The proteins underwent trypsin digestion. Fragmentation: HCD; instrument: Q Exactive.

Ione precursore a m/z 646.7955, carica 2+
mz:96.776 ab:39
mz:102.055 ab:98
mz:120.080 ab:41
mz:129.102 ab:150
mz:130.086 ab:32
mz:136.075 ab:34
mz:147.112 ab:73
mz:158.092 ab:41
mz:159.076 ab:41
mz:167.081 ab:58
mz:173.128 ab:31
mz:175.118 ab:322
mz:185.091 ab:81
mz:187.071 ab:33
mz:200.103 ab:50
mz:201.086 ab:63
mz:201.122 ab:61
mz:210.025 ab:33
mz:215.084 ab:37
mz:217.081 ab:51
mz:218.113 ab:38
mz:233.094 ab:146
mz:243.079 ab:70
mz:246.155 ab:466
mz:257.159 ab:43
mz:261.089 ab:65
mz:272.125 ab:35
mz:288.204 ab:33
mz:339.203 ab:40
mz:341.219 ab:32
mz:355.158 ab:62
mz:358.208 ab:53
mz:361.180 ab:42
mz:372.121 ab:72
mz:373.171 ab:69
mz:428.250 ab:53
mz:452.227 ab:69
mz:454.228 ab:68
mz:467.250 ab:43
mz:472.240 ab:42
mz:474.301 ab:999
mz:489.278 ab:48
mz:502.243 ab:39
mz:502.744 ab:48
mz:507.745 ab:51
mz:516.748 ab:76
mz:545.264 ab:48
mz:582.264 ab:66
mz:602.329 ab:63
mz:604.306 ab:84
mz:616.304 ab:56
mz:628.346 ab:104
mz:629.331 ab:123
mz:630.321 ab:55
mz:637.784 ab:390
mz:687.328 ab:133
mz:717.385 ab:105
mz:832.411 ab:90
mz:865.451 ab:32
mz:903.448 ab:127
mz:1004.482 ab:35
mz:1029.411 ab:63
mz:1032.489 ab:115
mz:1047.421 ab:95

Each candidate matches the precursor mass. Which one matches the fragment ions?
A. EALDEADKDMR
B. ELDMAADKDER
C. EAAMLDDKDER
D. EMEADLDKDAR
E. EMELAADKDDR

Answer: D
Number of matched b and y ions: 3 for A, 2 for B, 4 for C, 14 for D and 7 for E.

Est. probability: 99%
Peak annotations:
a1 102.055
y1-17 158.092
int(AD-28) 159.076
y1 175.118
int(AD) 187.071
int(EA) 201.086
a2 233.094
b2-18 243.079
y2 246.155
b2 261.089
y3 361.180
b3-18 372.121
y8(2+) 452.227
int(DLDK) 472.240
y4 489.278
y9-18(2+) 507.745
y9(2+) 516.748
y10(2+) 582.264
y5 604.306
prec-18(2+) 637.784
y6 717.385
y7 832.411
y8 903.448
b9-18 1029.411
y9 1032.489
b9 1047.421